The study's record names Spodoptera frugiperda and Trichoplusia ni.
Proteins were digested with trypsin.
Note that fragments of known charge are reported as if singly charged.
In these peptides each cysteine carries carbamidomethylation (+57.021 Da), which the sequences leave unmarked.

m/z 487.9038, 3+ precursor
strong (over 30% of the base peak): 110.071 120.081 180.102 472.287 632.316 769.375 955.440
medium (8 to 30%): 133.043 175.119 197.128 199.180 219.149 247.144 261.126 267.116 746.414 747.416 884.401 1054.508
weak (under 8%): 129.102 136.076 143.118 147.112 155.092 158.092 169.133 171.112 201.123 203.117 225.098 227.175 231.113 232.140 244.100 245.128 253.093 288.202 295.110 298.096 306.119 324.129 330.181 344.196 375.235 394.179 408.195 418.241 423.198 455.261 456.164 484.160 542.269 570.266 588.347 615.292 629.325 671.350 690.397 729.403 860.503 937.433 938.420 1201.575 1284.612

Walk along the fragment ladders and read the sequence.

Neutral mass 1460.690 Da (precursor m/z 487.9038, 3+).

y series, read from the C-terminus, beginning at water plus a proton (19.018):
y1 175.119: +156.101 = R
y2 288.202: +113.083 = L/I
y3 375.235: +87.033 = S
y4 472.287: +97.052 = P
y5 632.316: +160.029 = C(+57.02)
y6 769.375: +137.059 = H
y7 884.401: +115.026 = D
y8 955.440: +71.039 = A
y9 1054.508: +99.068 = V
y10 1201.575: +147.067 = F
From the final y ion to the whole peptide (MH+): 260.12 = possibly L/I + M(+15.99), or P + Y

Starting from a proton (1.007), the b series reads from the N-terminus:
b2 261.126: +260.119 = possibly L/I + M(+15.99), or P + Y
b3 408.195: +147.069 = F

Putting the steps together: [gap 260.119]FVADHCPSLR. This is not a full sequence. I and L are not distinguished.

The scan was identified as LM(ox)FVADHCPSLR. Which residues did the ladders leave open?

LM(ox) accounts for the 260.119 gap (calc. 260.119).
The whole peptide comes to 1460.690 Da, against 1460.690 measured.

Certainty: 0.99
Fragment matches:
110.071  immonium H
120.081  immonium F
133.043  immonium C(cam)
143.118  internal VA-28
158.092  y1-17
171.112  internal VA
175.119  y1
197.128  b2-64
201.123  internal SL
219.149  internal FV-28
225.098  internal DH-28
247.144  internal FV
253.093  internal DH
261.126  b2
267.116  internal M(ox)F-28
288.202  y2
295.110  internal M(ox)F
298.096  internal HC
324.129  internal ADH
344.196  b3-64
375.235  y3
394.179  internal M(ox)FV
408.195  b3
423.198  internal VADH
455.261  y4-17
472.287  y4
484.160  internal ADHC
615.292  y5-17
629.325  b6-64
632.316  y5
769.375  y6
884.401  y7
937.433  y8-18
938.420  y8-17
955.440  y8
1054.508  y9
1201.575  y10
1284.612  y11-64